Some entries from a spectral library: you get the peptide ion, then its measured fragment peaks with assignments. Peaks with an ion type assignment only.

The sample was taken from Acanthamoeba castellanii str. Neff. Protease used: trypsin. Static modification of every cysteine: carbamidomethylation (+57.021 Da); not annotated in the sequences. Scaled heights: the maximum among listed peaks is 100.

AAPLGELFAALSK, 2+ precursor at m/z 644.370
115.087	8	a(2)+
129.102	3	y(1)-H2O+
130.086	1	y(1)-NH3+
143.081	5	b(2)+
147.113	4	y(1)+
183.149	45	internal PL-CO
211.144	22	internal PL
216.134	2	y(2)-H2O+
234.145	10	y(2)+
240.134	9	b(3)+
268.165	5	internal PLG
290.150	1	internal FAA
300.155	3	internal LGE
325.224	2	a(4)+
347.229	7	y(3)+
353.217	1	b(4)+
397.208	10	internal PLGE
403.234	2	internal LFAA
410.241	1	b(5)+
418.265	7	y(4)+
489.303	8	y(5)+
510.291	4	internal PLGEL
636.370	16	y(6)+
657.360	4	internal PLGELF
749.455	19	y(7)+
771.435	1	a(8)+
799.434	8	b(8)+
878.495	10	y(8)+
917.510	4	y(9)-H2O+
935.518	100	y(9)+
1048.602	38	y(10)+
1127.641	3	y(11)-H2O+
1145.655	88	y(11)+
1216.694	3	y(12)+
Confidence: 0.99

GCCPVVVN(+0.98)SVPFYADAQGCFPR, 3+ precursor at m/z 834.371
120.081	4	imm(F)
133.043	10	imm(C(cam))
136.076	14	imm(Y)
169.134	5	internal PV-CO
175.120	4	y(1)+
197.129	7	internal PV
217.134	20	internal PF-CO
218.060	6	b(2)+
245.129	22	internal PF
272.172	14	y(2)+
284.124	6	internal VN(+0.98)S-H2O
296.197	9	internal PVV
302.135	3	internal VN(+0.98)S
357.159	9	internal CPV
378.091	11	b(3)+
395.266	4	internal PVVV
401.204	3	internal VVN(+0.98)S
408.192	12	internal PFY
419.241	9	y(3)+
456.228	7	internal CPVV
479.227	5	internal PFYA
574.212	10	b(5)+
594.257	15	internal PFYAD
636.293	46	y(5)+
645.281	6	a(6)+
665.294	3	internal PFYADA
673.280	23	b(6)+
744.354	4	a(7)+
747.327	5	y(6)-NH3+
764.353	32	y(6)+
772.348	16	b(7)+
950.416	48	y(8)+
956.398	5	b(9)-H2O+
974.408	3	b(9)+
1021.453	50	y(9)+
1055.465	4	b(10)-H2O+
1073.477	7	b(10)+
1184.517	49	y(10)+
1331.586	13	y(11)+
1411.619	4	y(12)-NH3+
1428.639	100	y(12)+
Confidence: 0.95